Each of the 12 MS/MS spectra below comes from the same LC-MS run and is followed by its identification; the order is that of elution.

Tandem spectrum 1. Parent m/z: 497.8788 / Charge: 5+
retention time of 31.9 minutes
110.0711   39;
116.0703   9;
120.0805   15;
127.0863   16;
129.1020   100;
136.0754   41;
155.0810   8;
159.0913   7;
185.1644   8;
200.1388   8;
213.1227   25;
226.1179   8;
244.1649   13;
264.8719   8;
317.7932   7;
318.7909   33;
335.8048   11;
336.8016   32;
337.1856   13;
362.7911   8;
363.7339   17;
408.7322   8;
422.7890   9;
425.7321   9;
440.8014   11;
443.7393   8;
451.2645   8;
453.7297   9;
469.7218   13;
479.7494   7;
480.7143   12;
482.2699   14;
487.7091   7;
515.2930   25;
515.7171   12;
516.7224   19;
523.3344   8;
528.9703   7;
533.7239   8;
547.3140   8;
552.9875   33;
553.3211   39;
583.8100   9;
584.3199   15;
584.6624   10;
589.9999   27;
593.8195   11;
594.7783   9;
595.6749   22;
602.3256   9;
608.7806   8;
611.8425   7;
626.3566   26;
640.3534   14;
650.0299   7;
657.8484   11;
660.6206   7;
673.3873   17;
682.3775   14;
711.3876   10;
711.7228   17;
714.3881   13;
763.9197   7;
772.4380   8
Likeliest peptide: GPAKSPYQLVLQHSRLRGRQHG
Estimated confidence: strong
Theoretical neutral mass: 2484.3574 Da
Precursor mass error: +0.1 ppm
Ions assigned: 110.07 is imm H | 127.09 is a2+ | 136.08 is imm Y | 155.08 is b2+ | 226.12 is b3+ | 337.19 is b4-NH3+ | 482.27 is y12+++ | 515.29 is y13+++ | 552.99 is y14+++ | 553.32 is y14+++ isotope | 593.82 is y10-NH3++ | 595.67 is y15+++ | 602.33 is y10++ | 650.03 is y16+++ | 657.85 is y11-NH3++ | 682.38 is y17+++ | 711.39 is y18+++ | 711.72 is y18+++ isotope | 714.39 is y12-NH3++ | 763.92 is y13-NH3++ | 772.44 is y13++

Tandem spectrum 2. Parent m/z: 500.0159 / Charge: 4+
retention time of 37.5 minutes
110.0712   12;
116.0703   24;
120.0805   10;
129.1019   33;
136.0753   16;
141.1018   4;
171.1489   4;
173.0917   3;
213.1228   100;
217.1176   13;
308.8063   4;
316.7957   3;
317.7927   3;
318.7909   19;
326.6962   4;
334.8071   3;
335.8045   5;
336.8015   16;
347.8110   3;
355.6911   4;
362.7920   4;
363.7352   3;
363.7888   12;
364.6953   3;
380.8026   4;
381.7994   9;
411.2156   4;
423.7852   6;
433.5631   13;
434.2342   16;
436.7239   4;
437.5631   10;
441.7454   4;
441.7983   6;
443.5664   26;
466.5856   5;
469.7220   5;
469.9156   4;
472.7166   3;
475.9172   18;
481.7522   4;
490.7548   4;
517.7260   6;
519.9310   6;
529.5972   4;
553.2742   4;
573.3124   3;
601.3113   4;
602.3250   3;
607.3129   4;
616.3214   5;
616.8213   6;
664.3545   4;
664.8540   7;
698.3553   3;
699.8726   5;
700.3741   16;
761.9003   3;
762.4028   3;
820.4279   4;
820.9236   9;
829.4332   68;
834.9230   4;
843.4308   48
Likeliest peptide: RPKNMTPYRSPPPYVPP
Estimated confidence: very strong
Theoretical neutral mass: 1996.0353 Da
Precursor mass error: -0.4 ppm
Ions assigned: 116.07 is y1+ | 136.08 is imm Y | 213.12 is y2+ | 355.69 is b6-H2O++ | 364.70 is b6++ | 411.22 is b10+++ | 436.72 is y15++++ | 443.57 is b11+++ | 475.92 is b12+++ | 601.31 is PYRSP internal | 607.31 is b10-H2O++ | 616.32 is b10++ | 616.82 is b10++ isotope | 698.36 is PYRSPP internal | 761.90 is b13++ | 762.40 is b13++ isotope | 834.92 is b14-NH3++ | 843.43 is b14++

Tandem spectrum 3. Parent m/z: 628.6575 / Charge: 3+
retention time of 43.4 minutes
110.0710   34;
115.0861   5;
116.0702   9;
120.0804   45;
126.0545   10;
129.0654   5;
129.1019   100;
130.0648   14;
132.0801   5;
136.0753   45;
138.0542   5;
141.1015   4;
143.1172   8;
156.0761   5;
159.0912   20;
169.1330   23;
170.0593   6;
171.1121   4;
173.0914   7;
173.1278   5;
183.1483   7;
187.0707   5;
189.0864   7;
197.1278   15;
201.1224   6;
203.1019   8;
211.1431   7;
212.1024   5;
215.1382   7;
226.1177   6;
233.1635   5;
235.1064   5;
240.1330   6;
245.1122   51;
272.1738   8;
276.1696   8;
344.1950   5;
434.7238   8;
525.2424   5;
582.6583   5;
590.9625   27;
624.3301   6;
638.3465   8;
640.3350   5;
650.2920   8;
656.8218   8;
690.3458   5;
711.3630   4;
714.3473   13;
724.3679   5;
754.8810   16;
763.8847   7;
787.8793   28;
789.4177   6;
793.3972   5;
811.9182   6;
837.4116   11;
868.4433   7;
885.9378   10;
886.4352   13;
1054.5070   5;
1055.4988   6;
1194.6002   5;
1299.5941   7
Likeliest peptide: IPVFKNMADAMRKHPE
Estimated confidence: very strong
Theoretical neutral mass: 1882.9546 Da
Precursor mass error: -2.1 ppm
Ions assigned: 110.07 is imm H | 120.08 is imm F | 183.15 is a2+ | 211.14 is b2+ | 245.11 is y2+ | 344.20 is PVF internal | 434.72 is y7++ | 590.96 is y15+++ | 650.29 is y11++ | 714.35 is y12++ | 787.88 is y13++ | 811.92 is b14-NH3++ | 837.41 is y14++ | 868.44 is y7+ | 885.94 is y15++ | 886.44 is y15++ isotope | 1054.51 is y9+ | 1299.59 is y11+

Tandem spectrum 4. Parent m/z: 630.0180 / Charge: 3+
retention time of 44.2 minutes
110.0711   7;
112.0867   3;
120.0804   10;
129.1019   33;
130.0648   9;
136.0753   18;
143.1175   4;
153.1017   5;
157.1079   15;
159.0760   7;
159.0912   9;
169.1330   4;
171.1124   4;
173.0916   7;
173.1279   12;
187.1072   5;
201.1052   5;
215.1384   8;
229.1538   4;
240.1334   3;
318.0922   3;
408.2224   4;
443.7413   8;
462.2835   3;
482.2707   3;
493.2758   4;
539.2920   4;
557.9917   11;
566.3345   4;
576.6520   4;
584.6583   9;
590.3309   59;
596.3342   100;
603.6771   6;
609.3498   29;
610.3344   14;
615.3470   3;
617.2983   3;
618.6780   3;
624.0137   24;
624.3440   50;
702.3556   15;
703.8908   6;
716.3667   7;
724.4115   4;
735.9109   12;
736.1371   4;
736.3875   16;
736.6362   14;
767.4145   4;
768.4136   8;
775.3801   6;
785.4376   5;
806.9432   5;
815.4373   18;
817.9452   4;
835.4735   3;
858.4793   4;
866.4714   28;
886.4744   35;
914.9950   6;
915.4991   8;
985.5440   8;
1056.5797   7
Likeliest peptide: RPVEGYLAVAVVRRSDT
Estimated confidence: very strong
Theoretical neutral mass: 1887.0326 Da
Precursor mass error: -0.3 ppm
Ions assigned: 112.09 is imm R-NH3 | 136.08 is imm Y | 408.22 is b7++ | 443.74 is b8++ | 482.27 is b4+ | 493.28 is b9++ | 539.29 is b5+ | 617.30 is y5-NH3+ | 624.01 is prec-H2O+++ | 624.34 is prec-NH3+++ | 702.36 is b6+ | 703.89 is y13++ | 716.37 is y6-NH3+ | 768.41 is y14++ | 815.44 is b7+ | 817.95 is y15++ | 858.48 is a8+ | 866.47 is y16++ | 886.47 is b8+ | 985.54 is b9+ | 1056.58 is b10+

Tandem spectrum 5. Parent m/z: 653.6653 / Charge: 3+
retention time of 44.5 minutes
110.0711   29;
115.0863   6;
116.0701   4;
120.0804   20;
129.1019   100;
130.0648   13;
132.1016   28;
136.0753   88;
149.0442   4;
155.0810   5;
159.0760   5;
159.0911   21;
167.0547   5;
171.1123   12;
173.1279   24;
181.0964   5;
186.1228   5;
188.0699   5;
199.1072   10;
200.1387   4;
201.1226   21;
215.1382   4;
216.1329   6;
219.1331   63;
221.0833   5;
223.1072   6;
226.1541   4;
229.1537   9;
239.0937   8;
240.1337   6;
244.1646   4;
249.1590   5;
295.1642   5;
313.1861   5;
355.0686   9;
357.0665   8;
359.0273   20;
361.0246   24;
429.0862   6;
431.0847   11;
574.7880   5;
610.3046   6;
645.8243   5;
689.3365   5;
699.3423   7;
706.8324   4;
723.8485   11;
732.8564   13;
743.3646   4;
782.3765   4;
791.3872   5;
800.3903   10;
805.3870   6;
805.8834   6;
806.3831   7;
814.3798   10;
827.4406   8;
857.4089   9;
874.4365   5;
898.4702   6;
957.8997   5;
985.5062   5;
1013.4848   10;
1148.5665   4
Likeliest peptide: TPSKQSNNKYAASSYLSL
Estimated confidence: very strong
Theoretical neutral mass: 1957.9745 Da
Precursor mass error: -0.2 ppm
Ions assigned: 132.10 is y1+ | 136.08 is imm Y | 159.08 is AS internal | 171.11 is a2+ | 181.10 is b2-H2O+ | 199.11 is b2+ | 201.12 is y2-H2O+ | 216.13 is SK internal | 219.13 is y2+ | 313.19 is PSK internal | 574.79 is b10++ | 610.30 is b11++ | 645.82 is b12++ | 689.34 is b13++ | 723.85 is b14-H2O++ | 732.86 is b14++ | 743.36 is b7+ | 805.39 is b15-H2O++ | 805.88 is b15-H2O++ isotope | 806.38 is b15-H2O++ 2nd isotope | 814.38 is b15++ | 857.41 is b8+ | 985.51 is b9+ | 1148.57 is b10+

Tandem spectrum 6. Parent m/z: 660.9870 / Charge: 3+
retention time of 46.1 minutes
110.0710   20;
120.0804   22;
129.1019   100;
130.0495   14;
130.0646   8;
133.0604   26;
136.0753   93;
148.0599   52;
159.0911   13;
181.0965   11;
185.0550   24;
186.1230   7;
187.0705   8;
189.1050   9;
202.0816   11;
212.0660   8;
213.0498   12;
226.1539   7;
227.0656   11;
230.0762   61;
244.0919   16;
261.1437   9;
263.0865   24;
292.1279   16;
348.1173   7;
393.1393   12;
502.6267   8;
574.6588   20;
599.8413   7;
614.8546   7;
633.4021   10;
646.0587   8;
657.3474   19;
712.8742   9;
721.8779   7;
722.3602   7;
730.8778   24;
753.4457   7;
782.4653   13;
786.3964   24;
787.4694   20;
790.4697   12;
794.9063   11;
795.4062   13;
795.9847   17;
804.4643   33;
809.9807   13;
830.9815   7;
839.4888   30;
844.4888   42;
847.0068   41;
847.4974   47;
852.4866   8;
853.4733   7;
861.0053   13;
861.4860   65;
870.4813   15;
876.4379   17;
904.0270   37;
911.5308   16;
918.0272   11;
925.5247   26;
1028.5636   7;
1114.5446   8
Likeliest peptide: DNYQFAKYRSFKVADE
Estimated confidence: strong
Theoretical neutral mass: 1979.9377 Da
Precursor mass error: +0.7 ppm
Ions assigned: 120.08 is imm F | 130.05 is y1-H2O+ | 136.08 is imm Y | 148.06 is y1+ | 202.08 is a2+ | 212.07 is b2-H2O+ | 213.05 is b2-NH3+ | 230.08 is b2+ | 263.09 is y2+ | 393.14 is b3+ | 657.35 is y11++ | 721.88 is y12-H2O++ | 722.36 is y12-NH3++ | 730.88 is y12++ | 786.40 is y13-NH3++ | 794.91 is y13++ | 795.41 is y13++ isotope | 876.44 is y14++ | 1114.54 is y9+

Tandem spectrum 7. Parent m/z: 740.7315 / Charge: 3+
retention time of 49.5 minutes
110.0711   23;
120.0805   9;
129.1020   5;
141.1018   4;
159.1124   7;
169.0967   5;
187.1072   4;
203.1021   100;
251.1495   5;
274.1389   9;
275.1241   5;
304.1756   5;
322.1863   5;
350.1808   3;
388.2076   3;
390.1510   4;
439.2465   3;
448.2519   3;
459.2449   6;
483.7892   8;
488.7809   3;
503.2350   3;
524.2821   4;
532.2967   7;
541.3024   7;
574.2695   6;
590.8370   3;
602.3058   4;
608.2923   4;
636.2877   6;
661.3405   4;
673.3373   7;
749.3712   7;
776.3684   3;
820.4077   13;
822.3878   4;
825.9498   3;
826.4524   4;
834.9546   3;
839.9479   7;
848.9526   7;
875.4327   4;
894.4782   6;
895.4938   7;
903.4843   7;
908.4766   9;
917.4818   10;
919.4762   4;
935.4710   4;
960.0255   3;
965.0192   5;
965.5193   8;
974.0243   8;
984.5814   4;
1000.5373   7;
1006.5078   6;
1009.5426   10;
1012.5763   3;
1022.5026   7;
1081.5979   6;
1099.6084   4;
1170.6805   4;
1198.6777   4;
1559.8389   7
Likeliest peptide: EPKRTLTSVSVFVDHHLAPS
Estimated confidence: very strong
Theoretical neutral mass: 2219.1699 Da
Precursor mass error: +1.3 ppm
Ions assigned: 110.07 is imm H | 120.08 is imm F | 159.11 is SV-CO internal | 169.10 is b3-H2O++ | 187.11 is SV internal | 203.10 is y2+ | 251.15 is HL internal | 274.14 is y3+ | 275.12 is HH internal | 322.19 is HLA internal | 388.21 is HHL internal | 390.15 is DHH internal | 448.25 is b8-H2O++ | 459.24 is HHLA internal | 503.24 is DHHL internal | 524.28 is y5+ | 541.30 is b10-H2O++ | 590.84 is b11-H2O++ | 661.34 is y6+ | 776.37 is y7+ | 839.95 is b15-H2O++ | 848.95 is b15++ | 875.43 is y8+ | 895.49 is b8-H2O+ | 908.48 is b16-H2O++ | 917.48 is b16++ | 965.02 is b17-H2O++ | 965.52 is b17-NH3++ | 974.02 is b17++ | 984.58 is a9+ | 1000.54 is b18-H2O++ | 1009.54 is b18++ | 1012.58 is b9+ | 1022.50 is y9+ | 1081.60 is b10-H2O+ | 1099.61 is b10+ | 1170.68 is a11+ | 1198.68 is b11+ | 1559.84 is b14+

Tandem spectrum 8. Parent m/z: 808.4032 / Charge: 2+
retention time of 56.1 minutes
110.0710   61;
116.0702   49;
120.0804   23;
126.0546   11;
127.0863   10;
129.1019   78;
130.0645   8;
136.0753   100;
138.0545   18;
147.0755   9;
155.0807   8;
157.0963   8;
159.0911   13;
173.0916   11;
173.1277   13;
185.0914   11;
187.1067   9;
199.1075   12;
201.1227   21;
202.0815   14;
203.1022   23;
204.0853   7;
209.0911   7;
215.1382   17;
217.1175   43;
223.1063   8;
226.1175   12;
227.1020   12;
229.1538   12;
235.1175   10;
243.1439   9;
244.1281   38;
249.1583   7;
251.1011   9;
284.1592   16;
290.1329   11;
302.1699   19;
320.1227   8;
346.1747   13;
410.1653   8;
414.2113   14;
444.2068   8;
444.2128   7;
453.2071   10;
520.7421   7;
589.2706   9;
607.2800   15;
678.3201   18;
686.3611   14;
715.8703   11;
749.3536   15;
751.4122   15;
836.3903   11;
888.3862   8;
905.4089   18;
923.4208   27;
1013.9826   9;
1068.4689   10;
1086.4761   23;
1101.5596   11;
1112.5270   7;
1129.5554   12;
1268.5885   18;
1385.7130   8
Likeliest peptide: SNNKYAASSYLSLTP
Estimated confidence: very strong
Theoretical neutral mass: 1614.7890 Da
Precursor mass error: +1.8 ppm
Ions assigned: 116.07 is y1+ | 136.08 is imm Y | 199.11 is y2-H2O+ | 202.08 is b2+ | 217.12 is y2+ | 284.16 is SLT-H2O internal | 302.17 is SLT internal | 444.21 is b4+ | 453.21 is b9-H2O++ | 589.27 is b5-H2O+ | 607.28 is b5+ | 678.32 is b6+ | 749.35 is b7+ | 836.39 is b8+ | 905.41 is b9-H2O+ | 923.42 is b9+ | 1068.47 is b10-H2O+ | 1086.48 is b10+ | 1268.59 is b12-H2O+

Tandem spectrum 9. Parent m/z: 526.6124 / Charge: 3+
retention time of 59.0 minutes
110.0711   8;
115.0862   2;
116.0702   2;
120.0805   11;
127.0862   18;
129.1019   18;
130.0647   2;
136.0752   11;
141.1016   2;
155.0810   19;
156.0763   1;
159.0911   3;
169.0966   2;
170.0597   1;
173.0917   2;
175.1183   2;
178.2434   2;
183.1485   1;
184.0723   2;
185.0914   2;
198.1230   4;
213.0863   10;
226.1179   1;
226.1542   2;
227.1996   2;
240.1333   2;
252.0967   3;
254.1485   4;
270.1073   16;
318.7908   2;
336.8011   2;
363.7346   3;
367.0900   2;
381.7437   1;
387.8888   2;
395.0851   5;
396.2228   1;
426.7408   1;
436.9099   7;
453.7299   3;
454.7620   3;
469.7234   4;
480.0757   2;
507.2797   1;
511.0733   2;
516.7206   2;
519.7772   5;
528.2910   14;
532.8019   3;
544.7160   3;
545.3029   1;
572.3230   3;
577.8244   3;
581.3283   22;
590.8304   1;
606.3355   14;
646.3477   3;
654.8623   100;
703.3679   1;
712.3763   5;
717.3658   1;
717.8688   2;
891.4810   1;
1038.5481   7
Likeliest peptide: GPDPGVPAYRFVRF
Estimated confidence: strong
Theoretical neutral mass: 1576.8150 Da
Precursor mass error: +0.2 ppm
Ions assigned: 120.08 is imm F | 127.09 is a2+ | 136.08 is imm Y | 141.10 is PA-CO internal | 155.08 is b2+ | 169.10 is PA internal | 185.09 is PD-CO internal | 213.09 is PD internal | 252.10 is b3-H2O+ | 254.15 is PGV internal | 270.11 is b3+ | 436.91 is y11+++ | 519.78 is y8-NH3++ | 528.29 is y8++ | 577.82 is y9++ | 606.34 is y10++ | 646.35 is y11-NH3++ | 654.86 is y11++ | 703.37 is y12-H2O++ | 712.38 is y12++ | 1038.55 is y8-NH3+

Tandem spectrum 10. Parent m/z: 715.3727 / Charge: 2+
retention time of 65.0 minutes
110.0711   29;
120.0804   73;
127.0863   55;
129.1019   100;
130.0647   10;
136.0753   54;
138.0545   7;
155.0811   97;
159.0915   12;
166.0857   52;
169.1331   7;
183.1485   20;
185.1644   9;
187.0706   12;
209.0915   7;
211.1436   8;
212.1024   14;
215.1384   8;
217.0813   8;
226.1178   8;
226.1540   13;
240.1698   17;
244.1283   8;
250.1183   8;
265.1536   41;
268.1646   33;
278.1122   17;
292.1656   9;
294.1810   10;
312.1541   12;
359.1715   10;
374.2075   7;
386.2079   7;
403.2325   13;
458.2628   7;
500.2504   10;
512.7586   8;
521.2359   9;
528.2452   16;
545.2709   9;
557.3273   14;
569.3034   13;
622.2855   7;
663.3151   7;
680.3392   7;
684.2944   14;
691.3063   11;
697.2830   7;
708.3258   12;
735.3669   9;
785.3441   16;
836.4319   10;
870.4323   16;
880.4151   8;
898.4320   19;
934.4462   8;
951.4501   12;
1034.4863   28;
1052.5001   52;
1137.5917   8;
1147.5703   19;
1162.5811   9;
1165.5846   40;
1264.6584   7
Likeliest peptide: GPIYNYKDTIVF
Estimated confidence: very strong
Theoretical neutral mass: 1428.7289 Da
Precursor mass error: +1.3 ppm
Ions assigned: 120.08 is imm F | 127.09 is a2+ | 136.08 is imm Y | 155.08 is b2+ | 166.09 is y1+ | 183.15 is PI-CO internal | 211.14 is PI internal | 215.14 is TI internal | 217.08 is DT internal | 240.17 is a3+ | 244.13 is KD internal | 250.12 is YN-CO internal | 265.15 is y2+ | 268.16 is b3+ | 278.11 is YN internal | 292.17 is YK internal | 374.21 is PIY internal | 458.26 is KDTI internal | 521.24 is NYKD internal | 528.25 is b5-NH3+ | 545.27 is b5+ | 680.34 is a6+ | 691.31 is b6-NH3+ | 708.33 is b6+ | 836.43 is b7+ | 951.45 is b8+ | 1034.49 is b9-H2O+ | 1052.50 is b9+ | 1137.59 is a10+ | 1147.57 is b10-H2O+ | 1162.58 is y9+ | 1165.58 is b10+ | 1264.66 is b11+

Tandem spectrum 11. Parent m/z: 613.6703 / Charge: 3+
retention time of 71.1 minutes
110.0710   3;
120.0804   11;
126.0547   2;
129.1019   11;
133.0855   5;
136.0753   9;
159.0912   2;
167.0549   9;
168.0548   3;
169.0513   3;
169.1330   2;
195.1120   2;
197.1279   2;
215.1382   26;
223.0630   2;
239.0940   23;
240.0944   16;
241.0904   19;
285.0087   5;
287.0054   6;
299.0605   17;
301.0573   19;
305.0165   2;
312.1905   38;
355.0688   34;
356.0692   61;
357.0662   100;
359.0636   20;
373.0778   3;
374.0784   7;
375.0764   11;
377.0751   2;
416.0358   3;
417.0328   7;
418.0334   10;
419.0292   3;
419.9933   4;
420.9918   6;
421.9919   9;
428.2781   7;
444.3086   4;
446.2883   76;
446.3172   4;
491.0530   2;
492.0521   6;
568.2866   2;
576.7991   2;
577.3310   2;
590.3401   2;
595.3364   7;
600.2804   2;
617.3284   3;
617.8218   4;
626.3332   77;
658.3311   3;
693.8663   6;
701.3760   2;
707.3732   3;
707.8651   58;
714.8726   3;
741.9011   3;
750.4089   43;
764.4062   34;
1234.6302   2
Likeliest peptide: VPAYRFVRFDYIPPV
Estimated confidence: strong
Theoretical neutral mass: 1837.9879 Da
Precursor mass error: +0.6 ppm
Ions assigned: 120.08 is imm F | 136.08 is imm Y | 169.13 is a2+ | 197.13 is b2+ | 215.14 is y2+ | 312.19 is y3+ | 617.33 is b10-H2O++ | 617.82 is b10-NH3++ | 626.33 is b10++ | 707.87 is b11++ | 764.41 is b12++ | 1234.63 is b10-NH3+

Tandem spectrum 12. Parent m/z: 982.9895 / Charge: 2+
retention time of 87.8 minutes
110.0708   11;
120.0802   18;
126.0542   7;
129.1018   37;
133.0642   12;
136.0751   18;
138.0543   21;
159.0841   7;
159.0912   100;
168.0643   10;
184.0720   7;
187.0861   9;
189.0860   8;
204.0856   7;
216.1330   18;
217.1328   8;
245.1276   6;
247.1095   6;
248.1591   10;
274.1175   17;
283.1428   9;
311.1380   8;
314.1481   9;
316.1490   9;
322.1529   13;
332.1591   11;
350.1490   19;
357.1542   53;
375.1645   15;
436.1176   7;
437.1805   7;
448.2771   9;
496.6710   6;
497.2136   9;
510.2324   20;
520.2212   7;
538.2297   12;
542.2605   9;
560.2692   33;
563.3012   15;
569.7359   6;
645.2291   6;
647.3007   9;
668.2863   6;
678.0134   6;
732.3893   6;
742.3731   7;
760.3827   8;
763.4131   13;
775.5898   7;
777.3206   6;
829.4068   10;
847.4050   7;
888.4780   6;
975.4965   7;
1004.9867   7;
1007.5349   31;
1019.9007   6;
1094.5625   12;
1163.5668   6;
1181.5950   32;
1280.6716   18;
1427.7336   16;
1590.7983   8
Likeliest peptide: TSWYFVSSPFSLDLSKT
Estimated confidence: very strong
Theoretical neutral mass: 1963.9567 Da
Precursor mass error: +3.9 ppm
Ions assigned: 120.08 is imm F | 136.08 is imm Y | 159.09 is imm W | 189.09 is b2+ | 216.13 is SK internal | 217.13 is PF-CO internal | 245.13 is PF internal | 248.16 is y2+ | 274.12 is SW internal | 283.14 is YF-CO internal | 311.14 is YF internal | 314.15 is SPF-H2O internal | 316.15 is SLD internal | 322.15 is WY-CO internal | 332.16 is SPF internal | 350.15 is WY internal | 357.15 is b3-H2O+ | 375.16 is b3+ | 437.18 is SWY internal | 448.28 is y4+ | 497.21 is WYF internal | 510.23 is a4+ | 520.22 is b4-H2O+ | 538.23 is b4+ | 560.27 is PFSLD internal | 563.30 is y5+ | 763.41 is y7+ | 1007.53 is y9+ | 1094.56 is y10+ | 1181.60 is y11+ | 1280.67 is y12+ | 1427.73 is y13+ | 1590.80 is y14+

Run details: Biological source: Homo sapiens. HLA class I (W6/32) and class II (Tü39, L243) peptide complexes immunoaffinity purified from tissue; peptides analysed by reversed-phase nanoLC-MS/MS on LTQ Orbitrap, five technical replicates per sample; Proteome Discoverer search, unspecific cleavage, 5% FDR. Sample conditions: material: tumor tissue; clinical group: clear cell renal cell carcinoma; extract: HLA class II peptides (Tü39 and L243 immunoprecipitation). There was no protease digestion in this experiment. For these measurements the instrument was LTQ Orbitrap and fragmentation was done by HCD.